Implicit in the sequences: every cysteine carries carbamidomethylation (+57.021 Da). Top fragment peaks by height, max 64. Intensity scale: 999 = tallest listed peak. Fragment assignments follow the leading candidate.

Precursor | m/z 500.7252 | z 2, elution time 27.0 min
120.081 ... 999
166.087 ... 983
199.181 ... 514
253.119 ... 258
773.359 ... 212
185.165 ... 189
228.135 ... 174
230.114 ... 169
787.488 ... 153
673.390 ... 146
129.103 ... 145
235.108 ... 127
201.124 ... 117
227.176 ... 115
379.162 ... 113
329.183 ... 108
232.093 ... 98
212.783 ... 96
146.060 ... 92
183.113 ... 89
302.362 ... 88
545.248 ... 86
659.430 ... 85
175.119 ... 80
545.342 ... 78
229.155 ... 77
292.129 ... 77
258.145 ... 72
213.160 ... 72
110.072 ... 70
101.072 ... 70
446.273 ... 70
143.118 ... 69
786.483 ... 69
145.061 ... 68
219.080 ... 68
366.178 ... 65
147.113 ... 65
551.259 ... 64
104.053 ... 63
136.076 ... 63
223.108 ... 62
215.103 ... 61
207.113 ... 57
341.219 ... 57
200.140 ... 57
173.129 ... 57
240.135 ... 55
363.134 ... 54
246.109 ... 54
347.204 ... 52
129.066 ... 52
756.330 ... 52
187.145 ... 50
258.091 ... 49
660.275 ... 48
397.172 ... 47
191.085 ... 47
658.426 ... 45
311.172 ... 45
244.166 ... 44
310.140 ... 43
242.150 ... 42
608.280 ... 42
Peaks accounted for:
166.087: y1+ +F
253.119: y2+ +S
310.140: y3+ +G
397.172: y4+ +S
129.066: b2+ +AG
228.135: b3+ +V
329.183: b4+ +T
235.108: y2-H2O+
292.129: y3-H2O+
379.162: y4-H2O+
311.172: b4-H2O+
101.072: a2+
200.140: a3+
145.061: internal-GS
173.129: internal-VT-CO
183.113: internal-VT-H2O
191.085: internal-SM-CO
201.124: internal-VT
219.080: internal-SM
232.093: internal-SGS
240.135: internal-GVT-H2O
246.109: internal-TGS
258.145: internal-GVT
363.134: internal-GSMS
104.053: immonium M
120.081: immonium F
Peptide candidates:
- AGVTGSMSGSF 99%
PTMs: none; Calculated monoisotopic mass: 999.4331 Da; Intensity explained: 53%; Bond coverage: 7 of 10; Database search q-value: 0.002; Order taken from the database: A1-G2, G5-M7

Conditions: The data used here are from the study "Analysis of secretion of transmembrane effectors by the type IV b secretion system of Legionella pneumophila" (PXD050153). The specimen is from Legionella pneumophila. Proteins were proteolysed with trypsin. Tandem mass spectra were obtained on Q Exactive by means of HCD fragmentation.